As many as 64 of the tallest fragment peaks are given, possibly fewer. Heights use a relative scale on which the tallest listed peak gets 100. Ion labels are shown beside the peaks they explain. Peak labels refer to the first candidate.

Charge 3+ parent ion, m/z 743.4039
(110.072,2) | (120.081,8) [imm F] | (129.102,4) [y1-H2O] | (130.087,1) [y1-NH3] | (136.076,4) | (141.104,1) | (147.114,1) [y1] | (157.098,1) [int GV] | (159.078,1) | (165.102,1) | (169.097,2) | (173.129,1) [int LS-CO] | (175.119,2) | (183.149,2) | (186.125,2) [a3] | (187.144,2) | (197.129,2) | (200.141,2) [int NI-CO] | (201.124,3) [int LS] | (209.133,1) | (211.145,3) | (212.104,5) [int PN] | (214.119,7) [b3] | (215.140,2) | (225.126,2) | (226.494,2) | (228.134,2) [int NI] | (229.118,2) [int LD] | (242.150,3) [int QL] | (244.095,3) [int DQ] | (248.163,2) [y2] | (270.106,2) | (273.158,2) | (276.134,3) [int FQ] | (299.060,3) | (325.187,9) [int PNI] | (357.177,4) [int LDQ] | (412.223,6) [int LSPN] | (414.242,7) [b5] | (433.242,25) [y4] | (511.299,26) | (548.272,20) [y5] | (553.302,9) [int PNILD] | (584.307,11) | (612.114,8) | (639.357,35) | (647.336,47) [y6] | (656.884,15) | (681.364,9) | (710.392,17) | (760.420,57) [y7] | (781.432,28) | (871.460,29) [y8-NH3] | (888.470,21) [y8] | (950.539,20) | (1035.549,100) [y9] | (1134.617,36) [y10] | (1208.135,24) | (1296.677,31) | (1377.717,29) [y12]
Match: GGVLSPNILDQVFQLVDGQTK [very strong, 99%]
Mods: none
Chemical formula: C99H162N26O32
Monoisotopic mass: 2227.1848 Da
Matched intensity: 63%
Bond coverage: 12 of 20
Protein: SAG-related sequence SRS14A (TGVEG_254060, V4Z8J2)
Position in protein: 237-257
Taxon: Toxoplasma gondii
Precursor neutral mass: 2227.190 Da
Order taken from the database: G1-V3, L4-S5, P6-L9, D10-Q11, G18-Q19

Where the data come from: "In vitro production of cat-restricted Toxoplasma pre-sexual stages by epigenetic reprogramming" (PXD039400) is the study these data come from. The study's record names Homo sapiens and Toxoplasma gondii RH. Sample conditions: strain: RH AP2XII-1 mAID / AP2XI-2 mAID; material: infected human foreskin fibroblast cells; genotype: AP2XII-1 and AP2XI-2 conditional double knockdown (auxin-inducible degron); treatment: indole-3-acetic acid (AP2 depletion); time: 48 h; medium: DMEM with 10% fetal bovine serum. The proteins were cleaved with trypsin. The instrument in this experiment was Q Exactive HF.